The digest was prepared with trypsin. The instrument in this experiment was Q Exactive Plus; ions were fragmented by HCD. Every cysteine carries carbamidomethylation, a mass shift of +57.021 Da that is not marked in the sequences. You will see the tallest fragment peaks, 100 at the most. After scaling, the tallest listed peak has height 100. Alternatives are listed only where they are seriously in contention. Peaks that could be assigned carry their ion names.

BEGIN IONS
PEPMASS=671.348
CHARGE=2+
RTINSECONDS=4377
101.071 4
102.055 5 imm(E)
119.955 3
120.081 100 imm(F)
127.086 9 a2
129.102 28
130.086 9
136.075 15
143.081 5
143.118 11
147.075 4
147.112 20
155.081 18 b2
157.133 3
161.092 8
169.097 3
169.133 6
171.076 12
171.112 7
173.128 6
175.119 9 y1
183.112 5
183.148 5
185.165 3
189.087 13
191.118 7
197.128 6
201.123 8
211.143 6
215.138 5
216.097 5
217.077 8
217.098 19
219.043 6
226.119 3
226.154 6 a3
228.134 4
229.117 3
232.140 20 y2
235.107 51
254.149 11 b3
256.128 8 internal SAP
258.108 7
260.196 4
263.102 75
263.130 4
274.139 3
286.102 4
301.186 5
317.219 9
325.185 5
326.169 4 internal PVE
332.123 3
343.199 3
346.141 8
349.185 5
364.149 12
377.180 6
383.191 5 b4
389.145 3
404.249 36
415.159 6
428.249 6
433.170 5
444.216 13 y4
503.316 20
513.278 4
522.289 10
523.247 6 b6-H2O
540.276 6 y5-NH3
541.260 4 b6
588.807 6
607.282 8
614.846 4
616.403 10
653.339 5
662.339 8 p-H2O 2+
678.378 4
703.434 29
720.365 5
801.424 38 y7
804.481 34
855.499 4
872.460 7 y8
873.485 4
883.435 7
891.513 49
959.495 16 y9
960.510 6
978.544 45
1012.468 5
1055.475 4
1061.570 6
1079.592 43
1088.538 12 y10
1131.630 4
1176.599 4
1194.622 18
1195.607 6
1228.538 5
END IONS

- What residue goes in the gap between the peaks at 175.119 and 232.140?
  Between the peaks lies a gap of 57.021, matching glycine (G), for which the residue mass is 57.021.

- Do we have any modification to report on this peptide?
  Yes, namely deamidation on N11.

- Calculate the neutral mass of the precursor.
  Multiplying (m/z − 1.00728) by 2 gives a neutral mass of 1340.681 Da.

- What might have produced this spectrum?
    GPVESAPFLPN[Deamidated]GR: 90%